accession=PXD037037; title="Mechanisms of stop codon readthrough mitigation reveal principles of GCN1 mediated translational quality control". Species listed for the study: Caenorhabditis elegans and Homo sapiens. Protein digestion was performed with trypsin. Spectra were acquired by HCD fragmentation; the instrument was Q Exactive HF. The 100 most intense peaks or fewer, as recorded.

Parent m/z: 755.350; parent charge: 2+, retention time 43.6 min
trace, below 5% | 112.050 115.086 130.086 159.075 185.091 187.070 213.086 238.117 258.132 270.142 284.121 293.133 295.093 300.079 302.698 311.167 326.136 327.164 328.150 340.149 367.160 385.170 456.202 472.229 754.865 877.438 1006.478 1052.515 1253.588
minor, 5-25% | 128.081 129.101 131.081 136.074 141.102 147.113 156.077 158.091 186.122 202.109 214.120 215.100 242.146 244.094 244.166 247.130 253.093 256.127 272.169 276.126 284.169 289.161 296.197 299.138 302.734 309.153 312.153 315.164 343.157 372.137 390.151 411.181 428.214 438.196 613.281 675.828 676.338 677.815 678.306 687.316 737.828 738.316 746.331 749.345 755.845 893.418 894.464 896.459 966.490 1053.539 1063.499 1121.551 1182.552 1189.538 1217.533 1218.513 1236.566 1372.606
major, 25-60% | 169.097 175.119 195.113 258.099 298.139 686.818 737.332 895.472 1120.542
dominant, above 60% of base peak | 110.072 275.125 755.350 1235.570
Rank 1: HHN[Deamidated]GGIGSGISMGER (0.99)
PTMs: deamidation on N3
Formula: C60H96N22O22S
Monoisotopic mass: 1508.6790 Da
Intensity explained: 48%
Bonds covered: 5 of 14
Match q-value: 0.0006
Measured neutral mass: 1508.685 Da
Identified fragments:
755.350 → parent++
275.125 → b(2)
1235.570 → y(13)
110.072 → immonium H
686.818 → y(14)++
1120.542 → y(12)
175.119 → y(1)
677.815 → y(14)-H2O++
1236.566 → y(13) 13C
247.130 → a(2)
687.316 → y(14)++ 13C
893.418 → y(9)
253.093 → int HN[Deamidated]
1121.551 → y(12) 13C
390.151 → b(3)
158.091 → y(1)-NH3
276.126 → b(2) 13C
372.137 → b(3)-H2O
315.164 → int GIGS
678.306 → y(14)-NH3++
159.075 → int GE-CO
187.070 → int GE